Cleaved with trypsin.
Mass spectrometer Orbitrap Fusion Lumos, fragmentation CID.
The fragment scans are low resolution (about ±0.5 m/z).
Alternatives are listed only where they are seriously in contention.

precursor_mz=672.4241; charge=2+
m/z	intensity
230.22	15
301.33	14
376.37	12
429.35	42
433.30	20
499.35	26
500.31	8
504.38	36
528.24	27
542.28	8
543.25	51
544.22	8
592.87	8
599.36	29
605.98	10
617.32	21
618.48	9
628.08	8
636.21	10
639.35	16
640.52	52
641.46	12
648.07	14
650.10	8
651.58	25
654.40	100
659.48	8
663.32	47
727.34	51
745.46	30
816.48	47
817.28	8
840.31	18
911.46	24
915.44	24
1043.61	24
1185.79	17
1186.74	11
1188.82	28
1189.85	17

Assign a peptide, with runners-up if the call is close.
[TMT6plex]-AQVAQIAGK[TMT6plex] [very high, 99%]

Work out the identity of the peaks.
y1+ at 376.37, y2+ at 433.30, y3+ at 504.38, y4+ at 617.32, y5+ at 745.46, y6+ at 816.48, y7+ at 915.44, y8+ at 1043.61, b1+ at 301.33, b2+ at 429.35, b3+ at 528.24, b4+ at 599.36, b5+ at 727.34, b6+ at 840.31, b7+ at 911.46, precursor-H2O++ at 663.32, y4+ isotope at 618.48

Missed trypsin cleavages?
No, none.